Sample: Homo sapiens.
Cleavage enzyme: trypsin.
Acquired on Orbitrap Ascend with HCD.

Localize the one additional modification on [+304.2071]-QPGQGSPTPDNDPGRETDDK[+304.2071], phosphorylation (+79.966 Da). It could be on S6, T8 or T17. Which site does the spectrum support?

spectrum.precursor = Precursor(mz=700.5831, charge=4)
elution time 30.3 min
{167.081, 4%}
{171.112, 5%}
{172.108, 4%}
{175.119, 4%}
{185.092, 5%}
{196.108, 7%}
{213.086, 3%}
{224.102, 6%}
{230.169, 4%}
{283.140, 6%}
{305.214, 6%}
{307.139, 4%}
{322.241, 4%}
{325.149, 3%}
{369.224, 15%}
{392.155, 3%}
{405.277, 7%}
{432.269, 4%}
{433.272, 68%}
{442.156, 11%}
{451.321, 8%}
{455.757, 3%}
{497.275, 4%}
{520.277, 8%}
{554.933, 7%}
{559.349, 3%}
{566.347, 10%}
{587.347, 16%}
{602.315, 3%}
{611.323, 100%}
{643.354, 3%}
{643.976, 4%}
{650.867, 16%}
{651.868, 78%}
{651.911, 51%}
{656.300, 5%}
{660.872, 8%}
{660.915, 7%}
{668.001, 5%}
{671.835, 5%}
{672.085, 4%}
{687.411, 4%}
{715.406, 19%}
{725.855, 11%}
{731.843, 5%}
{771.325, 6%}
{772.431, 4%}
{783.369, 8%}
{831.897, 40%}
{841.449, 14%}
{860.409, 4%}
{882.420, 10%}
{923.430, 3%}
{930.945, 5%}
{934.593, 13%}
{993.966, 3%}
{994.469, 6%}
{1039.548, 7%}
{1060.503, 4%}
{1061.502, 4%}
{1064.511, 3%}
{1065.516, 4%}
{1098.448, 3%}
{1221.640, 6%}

y13(2+) at 882.420 and y14(2+) at 930.945: consistent with S6, not with T8. Placement on S6 fits y8(2+) at 611.323, y10(2+) at 725.855 and y12(2+) at 831.897; placement on T17 does not. The site is S6: [+304.2071]-QPGQGS[+79.9663]PTPDNDPGRETDDK[+304.2071].

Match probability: 99%
Peak assignments: 185.09 (PD-CO internal) | 213.09 (PD internal) | 283.14 (PGQ internal) | 305.21 (intact tag) | 405.28 (a1) | 433.27 (b1) | 442.16 (PDND internal) | 451.32 (y1) | 554.93 (y12(3+)) | 559.35 (a3) | 566.35 (y2) | 587.35 (b3) | 602.32 (y8-H2O(2+)) | 611.32 (y8(2+)) | 656.30 (PGRETD internal) | 687.41 (a4) | 715.41 (b4) | 725.86 (y10(2+)) | 772.43 (b5) | 783.37 (y11(2+)) | 831.90 (y12(2+)) | 841.45 (b6-H3PO4) | 882.42 (y13(2+)) | 930.95 (y14(2+)) | 993.97 (y16-H3PO4(2+)) | 994.47 (y16-H3PO4(2+) M+1) | 1039.55 (b8-H3PO4) | 1221.64 (y8)